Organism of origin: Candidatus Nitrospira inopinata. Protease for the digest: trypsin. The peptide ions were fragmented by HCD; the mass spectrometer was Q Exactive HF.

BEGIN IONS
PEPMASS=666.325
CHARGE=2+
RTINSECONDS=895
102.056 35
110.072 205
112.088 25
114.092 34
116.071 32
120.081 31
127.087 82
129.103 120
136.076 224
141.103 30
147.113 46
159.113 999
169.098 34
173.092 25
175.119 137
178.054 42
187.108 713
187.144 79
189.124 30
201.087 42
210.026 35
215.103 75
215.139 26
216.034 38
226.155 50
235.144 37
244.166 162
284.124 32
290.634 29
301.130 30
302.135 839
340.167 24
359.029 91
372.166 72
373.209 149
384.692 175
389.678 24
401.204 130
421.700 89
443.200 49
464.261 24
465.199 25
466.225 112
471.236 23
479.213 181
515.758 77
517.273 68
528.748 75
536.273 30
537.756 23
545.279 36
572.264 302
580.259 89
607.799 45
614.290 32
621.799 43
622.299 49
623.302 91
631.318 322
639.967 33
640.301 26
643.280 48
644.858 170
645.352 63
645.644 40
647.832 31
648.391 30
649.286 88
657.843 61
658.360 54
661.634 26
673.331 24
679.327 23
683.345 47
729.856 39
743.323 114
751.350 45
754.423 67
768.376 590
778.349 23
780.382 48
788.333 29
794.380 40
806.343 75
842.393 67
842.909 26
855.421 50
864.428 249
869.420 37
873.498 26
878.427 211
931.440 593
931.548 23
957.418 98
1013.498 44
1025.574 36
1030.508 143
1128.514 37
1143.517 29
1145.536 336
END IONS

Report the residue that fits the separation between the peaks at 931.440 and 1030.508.
The gap is 99.068, which matches valine (V), residue mass 99.068.

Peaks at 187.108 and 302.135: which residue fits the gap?
A gap of 115.027 fits aspartate (D), residue mass 115.027.

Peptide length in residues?
A total of 12 residues.

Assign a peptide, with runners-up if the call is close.
  SVDVYHNRGDVA	99%

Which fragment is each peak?
* 159.113 = a2
* 302.135 = b3
* 187.108 = b2
* 931.440 = y8
* 768.376 = y7
* 1145.536 = y10
* 631.318 = y6
* 572.264 = b10^2+
* 136.076 = imm(Y)
* 110.072 = imm(H)
* 384.692 = y7^2+
* 373.209 = a4
* 1030.508 = y9
* 401.204 = b4
* 466.225 = y8^2+
* 515.758 = y9^2+
* 215.103 = internal VD
* 517.273 = y5
* 622.299 = b11^2+ 13C
* 443.200 = internal NRGD
* 751.350 = y7-17
* 621.799 = b11^2+
* 1128.514 = y10-17
* 169.098 = b2-18
* 284.124 = b3-18
* 614.290 = y6-17
* 189.124 = y2
* 301.130 = internal YH
* 1143.517 = b10
* 112.088 = imm(R-17)